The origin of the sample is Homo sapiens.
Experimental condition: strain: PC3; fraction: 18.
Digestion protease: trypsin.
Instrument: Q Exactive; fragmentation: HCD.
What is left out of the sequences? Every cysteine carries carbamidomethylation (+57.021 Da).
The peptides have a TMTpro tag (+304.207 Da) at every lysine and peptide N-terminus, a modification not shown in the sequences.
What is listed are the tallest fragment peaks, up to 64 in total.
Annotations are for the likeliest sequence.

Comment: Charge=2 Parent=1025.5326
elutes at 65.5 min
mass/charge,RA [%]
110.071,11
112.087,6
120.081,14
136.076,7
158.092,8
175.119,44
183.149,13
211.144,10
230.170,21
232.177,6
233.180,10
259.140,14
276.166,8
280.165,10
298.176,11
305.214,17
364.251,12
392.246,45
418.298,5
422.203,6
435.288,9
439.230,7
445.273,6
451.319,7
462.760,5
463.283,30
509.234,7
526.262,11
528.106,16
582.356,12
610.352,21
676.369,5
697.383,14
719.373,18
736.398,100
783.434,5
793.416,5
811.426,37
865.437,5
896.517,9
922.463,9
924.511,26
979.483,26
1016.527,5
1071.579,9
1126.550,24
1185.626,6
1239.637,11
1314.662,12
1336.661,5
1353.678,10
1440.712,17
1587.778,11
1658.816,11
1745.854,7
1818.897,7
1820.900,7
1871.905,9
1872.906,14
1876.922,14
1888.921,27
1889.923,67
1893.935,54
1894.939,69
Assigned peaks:
y_1 +R	175.12
y_2 +T	276.17
y_3 +Y	439.23
y_4 +S	526.26
y_6 +PL	736.40
y_7 +E	865.44
y_8 +G	922.46
y_9 +G	979.48
y_10 +F	1126.55
y_11 +L	1239.64
y_12 +N	1353.68
y_13 +S	1440.71
y_14 +F	1587.78
y_15 +A	1658.82
b_1 +S	392.25
b_2 +A	463.28
b_3 +F	610.35
b_4 +S	697.38
b_5 +N	811.43
b_6 +L	924.51
b_7 +F	1071.58
b_9 +GG	1185.63
b_10 +E	1314.66
y_1-NH3	158.09
y_2-NH3	259.14
y_3-NH3	422.20
y_4-NH3	509.23
y_6-NH3	719.37
y_12-NH3	1336.66
b_2-H2O	445.27
b_5-H2O	793.42
a_1	364.25
a_2	435.29
a_3	582.36
a_5	783.43
a_6	896.52
p-H2O(2+)	1016.53
internal PL-CO	183.15
internal PL	211.14
internal PLS-H2O	280.17
internal PLS	298.18
immonium R-NH3	112.09
immonium F	120.08
immonium Y	136.08
cleaved tag	305.21
First choice: SAFSNLFGGEPLSYTR (0.99)
Modifications: only the fixed ones
Monoisotopic mass: 2049.0492 Da
Cleavages seen: 14 of 15
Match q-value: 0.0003
Neutral mass: 2049.051 Da